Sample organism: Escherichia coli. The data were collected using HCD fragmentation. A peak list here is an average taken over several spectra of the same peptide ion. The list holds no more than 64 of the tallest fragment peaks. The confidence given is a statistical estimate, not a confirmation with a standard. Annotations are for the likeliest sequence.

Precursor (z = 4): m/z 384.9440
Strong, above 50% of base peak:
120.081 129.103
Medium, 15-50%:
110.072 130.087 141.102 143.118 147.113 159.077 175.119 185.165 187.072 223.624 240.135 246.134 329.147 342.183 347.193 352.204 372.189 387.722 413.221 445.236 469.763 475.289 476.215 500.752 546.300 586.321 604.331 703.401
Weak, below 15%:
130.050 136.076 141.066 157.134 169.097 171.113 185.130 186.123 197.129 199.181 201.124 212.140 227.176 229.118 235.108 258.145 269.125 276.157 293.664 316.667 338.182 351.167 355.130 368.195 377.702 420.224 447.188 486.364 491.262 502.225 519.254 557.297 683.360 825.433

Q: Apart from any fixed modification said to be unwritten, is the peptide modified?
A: Reportable modification: yes; carbamidomethylation on the N-terminus.

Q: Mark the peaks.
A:
147.11	y1 +K
276.16	y2 +E
347.19	y3 +A
475.29	y4 +K
604.33	y5 +E
703.40	y6 +V
352.20	y6²⁺
387.72	y7²⁺ +A
445.24	y8²⁺ +D
372.19	b3 +(cam)-AKD
519.25	b4 +F
129.10	y1-H2O
130.09	y1-NH3
258.15	y2-H2O
586.32	y5-H2O
293.66	y5-H2O²⁺
500.75	y9-H2O²⁺
240.14	b2-NH3
120.08	b2-H2O²⁺
491.26	a4
143.12	int. AV-CO
159.08	int. DA-CO
171.11	int. AV
187.07	int. DA
201.12	int. VE-CO
229.12	int. VE

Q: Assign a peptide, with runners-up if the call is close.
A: (cam)-AKDFEDAVEKAEK (very likely, 95%)

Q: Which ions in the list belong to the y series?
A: y1, y2, y3, y4, y5, y6, y7 and y8.

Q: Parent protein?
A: Bifunctional aldehyde-alcohol dehydrogenase AdhE (adhE, P0A9Q7), residues 346 to 358.

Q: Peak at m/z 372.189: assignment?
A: m/z: 372.189 | Ion: b3 | Description: the first 3 residues (AKD), charge 1+